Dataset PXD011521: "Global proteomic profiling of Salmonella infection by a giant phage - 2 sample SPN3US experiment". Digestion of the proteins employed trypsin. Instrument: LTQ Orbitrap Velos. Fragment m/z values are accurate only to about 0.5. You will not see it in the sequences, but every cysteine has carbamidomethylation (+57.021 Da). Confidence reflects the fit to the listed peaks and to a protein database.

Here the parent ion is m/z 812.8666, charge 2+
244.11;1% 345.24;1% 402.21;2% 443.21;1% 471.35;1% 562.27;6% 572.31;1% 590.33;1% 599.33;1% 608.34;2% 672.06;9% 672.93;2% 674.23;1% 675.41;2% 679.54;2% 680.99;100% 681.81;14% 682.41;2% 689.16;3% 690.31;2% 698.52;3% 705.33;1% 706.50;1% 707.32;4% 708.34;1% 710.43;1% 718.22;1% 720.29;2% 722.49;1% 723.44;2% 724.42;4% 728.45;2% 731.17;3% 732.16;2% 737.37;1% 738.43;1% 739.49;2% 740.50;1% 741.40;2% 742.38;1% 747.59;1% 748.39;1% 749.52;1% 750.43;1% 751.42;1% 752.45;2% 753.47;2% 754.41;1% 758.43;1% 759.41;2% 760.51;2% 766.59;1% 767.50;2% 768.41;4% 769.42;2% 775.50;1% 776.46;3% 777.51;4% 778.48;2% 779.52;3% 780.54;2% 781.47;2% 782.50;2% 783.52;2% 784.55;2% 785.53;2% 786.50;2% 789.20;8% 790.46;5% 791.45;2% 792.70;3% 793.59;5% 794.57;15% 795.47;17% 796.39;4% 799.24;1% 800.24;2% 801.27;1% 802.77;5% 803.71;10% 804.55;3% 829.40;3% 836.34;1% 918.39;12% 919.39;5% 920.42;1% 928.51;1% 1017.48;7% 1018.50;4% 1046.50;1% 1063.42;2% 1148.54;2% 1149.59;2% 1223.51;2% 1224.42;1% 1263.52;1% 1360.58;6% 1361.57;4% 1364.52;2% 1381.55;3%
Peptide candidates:
1) YTPDMVENICGTPK (near certain, 99%)
Modifications: only the fixed ones
Error: -5.3 ppm
Intensity explained: 46%
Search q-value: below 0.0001
Precursor neutral mass: 1623.719 Da
Order not fixed by the main ion series: Y1-T2, P3-D4, E7-I9, C10-T12, P13-K14
Peak annotations:
562.27	y5
918.39	y8
1017.48	y9
1148.54	y10
1360.58	y12
680.99	y12++
707.32	b6
1063.42	b9
1381.55	b12
672.06	y12-H2O++
689.16	b6-H2O
803.71	precursor-H2O++
690.31	b6-H2O M+1
708.34	b6 M+1
919.39	y8 M+1
1018.50	y9 M+1
1361.57	y12 M+1